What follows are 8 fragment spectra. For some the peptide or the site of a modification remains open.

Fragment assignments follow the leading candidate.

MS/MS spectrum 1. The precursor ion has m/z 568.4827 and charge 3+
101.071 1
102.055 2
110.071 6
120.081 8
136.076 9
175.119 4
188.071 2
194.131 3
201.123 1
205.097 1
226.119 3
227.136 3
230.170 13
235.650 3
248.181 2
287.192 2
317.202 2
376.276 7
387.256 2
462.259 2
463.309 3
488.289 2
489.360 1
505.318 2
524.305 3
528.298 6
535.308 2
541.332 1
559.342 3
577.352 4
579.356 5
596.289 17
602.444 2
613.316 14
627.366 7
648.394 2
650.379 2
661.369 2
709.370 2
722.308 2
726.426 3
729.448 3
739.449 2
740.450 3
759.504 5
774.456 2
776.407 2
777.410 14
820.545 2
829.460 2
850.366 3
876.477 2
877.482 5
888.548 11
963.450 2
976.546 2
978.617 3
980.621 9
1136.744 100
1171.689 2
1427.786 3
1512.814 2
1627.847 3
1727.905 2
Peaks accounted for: nothing assigned
Peptide call: no confident match

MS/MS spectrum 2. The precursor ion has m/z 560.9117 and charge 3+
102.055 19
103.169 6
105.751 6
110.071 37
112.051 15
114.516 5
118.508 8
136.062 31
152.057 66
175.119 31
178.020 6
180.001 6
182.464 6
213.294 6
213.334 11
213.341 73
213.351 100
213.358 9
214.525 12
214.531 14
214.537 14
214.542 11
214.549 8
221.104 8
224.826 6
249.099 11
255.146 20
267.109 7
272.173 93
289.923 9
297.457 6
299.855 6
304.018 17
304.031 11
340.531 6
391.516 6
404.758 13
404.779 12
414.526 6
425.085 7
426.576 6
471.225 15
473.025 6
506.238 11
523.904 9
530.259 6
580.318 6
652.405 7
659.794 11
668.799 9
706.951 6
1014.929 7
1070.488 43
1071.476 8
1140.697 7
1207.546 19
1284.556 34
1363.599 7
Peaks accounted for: nothing assigned
Peptide call: unassigned

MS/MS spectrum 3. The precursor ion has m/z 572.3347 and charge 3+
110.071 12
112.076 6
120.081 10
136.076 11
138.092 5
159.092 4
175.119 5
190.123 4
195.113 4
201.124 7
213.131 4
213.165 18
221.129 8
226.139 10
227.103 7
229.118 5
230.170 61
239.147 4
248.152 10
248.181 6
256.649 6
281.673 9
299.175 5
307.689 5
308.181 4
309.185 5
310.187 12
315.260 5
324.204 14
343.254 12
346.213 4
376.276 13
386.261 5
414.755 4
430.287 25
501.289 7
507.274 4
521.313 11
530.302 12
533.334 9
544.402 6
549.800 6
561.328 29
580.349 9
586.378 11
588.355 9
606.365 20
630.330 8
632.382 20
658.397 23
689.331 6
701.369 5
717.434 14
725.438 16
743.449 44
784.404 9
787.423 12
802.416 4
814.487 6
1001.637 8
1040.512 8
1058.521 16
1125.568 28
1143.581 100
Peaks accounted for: y1 at 175.12 | y4-17(2+) at 213.13 | whole tag at 230.17 | a1 at 315.26 | b1 at 343.25 | y7-18 at 725.44 | y7 at 743.45 | b5 at 814.49
Peptide call: [TMT6plex]-IQTELASSLTPGLR
Match probability: 35%

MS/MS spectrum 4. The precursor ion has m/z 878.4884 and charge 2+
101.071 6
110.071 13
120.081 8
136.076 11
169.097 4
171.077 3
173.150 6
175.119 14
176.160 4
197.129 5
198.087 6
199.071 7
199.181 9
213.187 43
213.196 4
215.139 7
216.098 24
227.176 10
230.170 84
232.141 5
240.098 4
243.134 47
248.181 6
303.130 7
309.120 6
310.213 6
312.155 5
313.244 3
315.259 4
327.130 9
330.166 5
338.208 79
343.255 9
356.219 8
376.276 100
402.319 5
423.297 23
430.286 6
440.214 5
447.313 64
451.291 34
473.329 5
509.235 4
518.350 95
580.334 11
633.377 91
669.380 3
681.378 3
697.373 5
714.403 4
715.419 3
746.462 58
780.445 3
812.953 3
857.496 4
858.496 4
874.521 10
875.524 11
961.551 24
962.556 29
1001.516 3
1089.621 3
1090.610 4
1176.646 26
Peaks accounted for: nothing assigned
Peptide call: unidentified

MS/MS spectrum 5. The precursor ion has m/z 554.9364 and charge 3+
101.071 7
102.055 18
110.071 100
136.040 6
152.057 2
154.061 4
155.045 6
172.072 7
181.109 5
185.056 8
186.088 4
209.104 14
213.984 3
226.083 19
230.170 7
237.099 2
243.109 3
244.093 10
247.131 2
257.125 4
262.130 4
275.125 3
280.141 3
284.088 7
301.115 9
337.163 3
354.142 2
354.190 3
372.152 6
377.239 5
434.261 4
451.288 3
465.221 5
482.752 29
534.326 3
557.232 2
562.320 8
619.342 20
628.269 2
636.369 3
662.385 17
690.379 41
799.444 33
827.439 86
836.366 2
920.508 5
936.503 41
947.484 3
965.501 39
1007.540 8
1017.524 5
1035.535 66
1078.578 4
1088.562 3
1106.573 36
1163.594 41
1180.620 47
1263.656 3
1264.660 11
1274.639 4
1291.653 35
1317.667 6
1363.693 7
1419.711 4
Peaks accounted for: nothing assigned
Peptide call: unidentified

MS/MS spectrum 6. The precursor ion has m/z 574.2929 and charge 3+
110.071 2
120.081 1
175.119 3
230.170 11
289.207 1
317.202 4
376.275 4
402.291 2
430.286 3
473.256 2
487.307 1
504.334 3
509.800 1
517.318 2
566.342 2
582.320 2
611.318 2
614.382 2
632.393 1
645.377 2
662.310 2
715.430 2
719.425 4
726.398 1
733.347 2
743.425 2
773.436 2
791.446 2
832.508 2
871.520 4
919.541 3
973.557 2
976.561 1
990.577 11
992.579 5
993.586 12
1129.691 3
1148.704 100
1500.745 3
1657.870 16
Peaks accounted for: nothing assigned
Peptide call: no confident match

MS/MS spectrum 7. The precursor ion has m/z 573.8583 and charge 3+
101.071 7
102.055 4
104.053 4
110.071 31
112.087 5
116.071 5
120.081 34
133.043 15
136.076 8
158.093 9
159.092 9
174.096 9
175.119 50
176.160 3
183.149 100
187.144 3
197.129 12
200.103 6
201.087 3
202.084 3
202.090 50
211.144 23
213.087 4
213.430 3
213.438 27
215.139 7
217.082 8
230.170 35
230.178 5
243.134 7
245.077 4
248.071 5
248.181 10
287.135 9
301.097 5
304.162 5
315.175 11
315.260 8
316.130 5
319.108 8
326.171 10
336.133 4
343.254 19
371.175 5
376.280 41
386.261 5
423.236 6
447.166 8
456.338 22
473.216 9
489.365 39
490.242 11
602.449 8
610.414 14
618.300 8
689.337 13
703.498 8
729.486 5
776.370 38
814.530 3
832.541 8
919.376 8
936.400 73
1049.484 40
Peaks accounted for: nothing assigned
Peptide call: not identified

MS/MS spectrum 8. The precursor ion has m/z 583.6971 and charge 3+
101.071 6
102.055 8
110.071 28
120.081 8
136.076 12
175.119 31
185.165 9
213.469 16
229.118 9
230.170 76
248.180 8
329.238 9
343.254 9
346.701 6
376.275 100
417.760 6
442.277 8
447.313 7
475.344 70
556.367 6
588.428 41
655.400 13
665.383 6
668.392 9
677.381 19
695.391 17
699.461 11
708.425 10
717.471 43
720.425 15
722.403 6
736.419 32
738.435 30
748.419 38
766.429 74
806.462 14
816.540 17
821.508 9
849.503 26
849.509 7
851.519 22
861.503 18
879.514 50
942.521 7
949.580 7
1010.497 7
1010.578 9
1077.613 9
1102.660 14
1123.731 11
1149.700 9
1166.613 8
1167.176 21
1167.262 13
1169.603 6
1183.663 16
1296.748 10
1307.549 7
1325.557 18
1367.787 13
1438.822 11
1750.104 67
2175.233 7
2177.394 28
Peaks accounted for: Q immonium at 101.07 | Y immonium at 136.08 | whole tag at 230.17 | b1 at 343.25 | y1 at 376.28 | y2 at 447.31 | y9 at 1149.70
Peptide call: [TMT6plex]-IRTIAQAVYGAK[TMT6plex]
Match probability: 20%
Next best: [TMT6plex]-K[TMT6plex]EVTDEIVK[TMT6plex] picked at isotope +1 20%
More than one sequence is compatible with the scan.

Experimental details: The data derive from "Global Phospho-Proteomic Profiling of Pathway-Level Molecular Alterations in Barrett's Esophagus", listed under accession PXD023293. Sample: Homo sapiens. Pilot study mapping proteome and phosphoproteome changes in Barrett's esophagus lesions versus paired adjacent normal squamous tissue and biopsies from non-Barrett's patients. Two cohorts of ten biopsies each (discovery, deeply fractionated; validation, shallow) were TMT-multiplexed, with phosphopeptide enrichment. Cleaved with trypsin. The peptides were measured on Q Exactive HF-X. The peak lists were processed by MaxQuant, which moves fragments of known charge to their 1+ m/z.